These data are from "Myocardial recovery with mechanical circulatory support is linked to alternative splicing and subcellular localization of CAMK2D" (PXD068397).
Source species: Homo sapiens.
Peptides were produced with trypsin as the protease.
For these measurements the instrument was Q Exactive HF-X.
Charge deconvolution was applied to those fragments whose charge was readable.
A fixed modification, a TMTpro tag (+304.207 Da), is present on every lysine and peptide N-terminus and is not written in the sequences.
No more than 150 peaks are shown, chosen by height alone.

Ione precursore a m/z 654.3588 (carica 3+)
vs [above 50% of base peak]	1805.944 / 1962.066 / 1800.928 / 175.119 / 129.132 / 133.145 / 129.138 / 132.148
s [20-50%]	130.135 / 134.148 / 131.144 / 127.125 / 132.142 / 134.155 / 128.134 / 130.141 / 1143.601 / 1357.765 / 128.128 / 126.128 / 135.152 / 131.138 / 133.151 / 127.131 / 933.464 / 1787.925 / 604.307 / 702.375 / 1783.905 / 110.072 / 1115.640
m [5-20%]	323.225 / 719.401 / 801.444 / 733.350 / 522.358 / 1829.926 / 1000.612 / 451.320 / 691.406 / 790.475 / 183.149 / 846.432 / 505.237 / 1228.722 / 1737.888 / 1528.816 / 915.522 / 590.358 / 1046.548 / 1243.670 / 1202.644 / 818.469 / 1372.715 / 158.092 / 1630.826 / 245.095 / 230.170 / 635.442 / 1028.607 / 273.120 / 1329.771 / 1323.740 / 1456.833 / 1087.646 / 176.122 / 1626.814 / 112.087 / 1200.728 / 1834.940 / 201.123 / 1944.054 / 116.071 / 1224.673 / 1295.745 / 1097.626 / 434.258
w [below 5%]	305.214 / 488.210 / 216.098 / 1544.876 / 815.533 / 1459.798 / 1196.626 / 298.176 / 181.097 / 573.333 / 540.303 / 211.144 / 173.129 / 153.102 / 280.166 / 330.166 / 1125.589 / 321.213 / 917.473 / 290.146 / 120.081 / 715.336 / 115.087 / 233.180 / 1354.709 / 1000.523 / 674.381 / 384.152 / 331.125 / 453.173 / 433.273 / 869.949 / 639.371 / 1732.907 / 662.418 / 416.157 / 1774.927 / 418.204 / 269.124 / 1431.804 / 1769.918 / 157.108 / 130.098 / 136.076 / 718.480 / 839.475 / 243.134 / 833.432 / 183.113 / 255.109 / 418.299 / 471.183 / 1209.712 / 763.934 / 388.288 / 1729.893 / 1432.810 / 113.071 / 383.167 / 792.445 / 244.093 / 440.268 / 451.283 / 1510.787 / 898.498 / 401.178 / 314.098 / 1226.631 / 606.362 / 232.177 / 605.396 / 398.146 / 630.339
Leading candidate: EREVPISLEVSQDR
How sure: 99%
Chemical formula: C77[13C]7H142N22[15N]2O29 | Calculated mass: 1960.0550 Da | Mass error: -0.2 ppm | Share of listed intensity explained: 67% | Bonds covered: 13 of 13 | From protein: Synemin (SYNM, O15061) | Position in protein: 574-587 | Residues the ladder does not order: none
Matched peaks: imm(R-NH3) (112.087), reporter ion (126.128), reporter ion (127.125), reporter ion (127.131), reporter ion (128.128), reporter ion (128.134), reporter ion (129.132), reporter ion (129.138), reporter ion (130.135), reporter ion (130.141), reporter ion (131.138), reporter ion (131.144), reporter ion (132.142), reporter ion (132.148), reporter ion (133.145), reporter ion (133.151), reporter ion (134.148), reporter ion (134.155), reporter ion (135.152), y1-H2O (157.108), y1-NH3 (158.092), y1 (175.119), y1 M+1 (176.122), y2-NH3 (273.120), internal PIS-H2O (280.166), y2 (290.146), internal PIS (298.176), tag ion (305.214), internal SLE (330.166), internal SQD (331.125), y3-NH3 (401.178), y3 (418.204), b1 (434.258), y4-NH3 (488.210), y4 (505.237), internal PISLE (540.303), b2-NH3 (573.333), b2 (590.358), y5 (604.307), internal PISLEV (639.371), a3 (691.406), b3-NH3 (702.375), y6-H2O (715.336), b3 (719.401), y6 (733.350), a4 (790.475), b4-NH3 (801.444), b4 (818.469), y7 (846.432), b5-NH3 (898.498), b5 (915.522), y8 (933.464), a6 (1000.612), b6 (1028.607), y9 (1046.548), a7 (1087.646), b7-H2O (1097.626), b7 (1115.640), y10-H2O (1125.589), y10 (1143.601), a8 (1200.728), b8 (1228.722), a9 (1329.771), b9 (1357.765), b10 (1456.833), y13-NH3 (1510.787), b13-NH3 (1769.918)